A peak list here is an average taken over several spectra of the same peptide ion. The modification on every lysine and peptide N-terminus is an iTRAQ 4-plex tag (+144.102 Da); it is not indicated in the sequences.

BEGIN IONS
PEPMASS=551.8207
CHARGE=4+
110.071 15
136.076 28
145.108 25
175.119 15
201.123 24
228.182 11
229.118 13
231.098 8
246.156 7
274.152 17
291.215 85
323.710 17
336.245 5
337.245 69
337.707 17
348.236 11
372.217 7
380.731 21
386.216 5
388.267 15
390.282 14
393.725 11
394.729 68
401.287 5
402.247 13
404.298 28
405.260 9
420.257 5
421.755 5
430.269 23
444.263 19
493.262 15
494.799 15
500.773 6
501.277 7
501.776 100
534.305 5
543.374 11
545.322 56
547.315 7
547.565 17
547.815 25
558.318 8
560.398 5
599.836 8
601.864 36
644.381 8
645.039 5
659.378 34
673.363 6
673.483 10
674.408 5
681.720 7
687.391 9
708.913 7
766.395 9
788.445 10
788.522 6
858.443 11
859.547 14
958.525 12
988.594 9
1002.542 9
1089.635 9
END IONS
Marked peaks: 501.776 b6++, 291.215 y1, 337.245 y4++, 394.729 b4++, 545.322 y8++, 601.864 y9++, 659.378 y10++, 547.815 p-NH3++++ isotope, 145.108 cleaved tag, 201.123 DI-CO internal, 444.263 b5++, 547.565 p-NH3++++, 337.707 b3++, 274.152 b1, 493.262 b6-NH3++, 494.799 y7++, 859.547 y6, 229.118 DI internal, 543.374 y3-NH3, 673.483 y4, 788.445 b4, 1002.542 b6, 988.594 y7, 1089.635 y8, 766.395 b11++, 558.318 b7++, 231.098 TE internal, 644.381 y14+++, 599.836 b8-H2O++, 246.156 a1, 547.315 p-H2O++++, 708.913 y11++, 673.363 b9++, 386.216 b4-NH3++, 560.398 y3, 674.408 b3
Peptide: EKQNVDITEADIIRK
How sure: confident, 99%
Modified residues: only the fixed ones; Backbone bonds with an ion: 11 of 14

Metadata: Sample origin: Plasmodium falciparum. The data were collected using HCD fragmentation.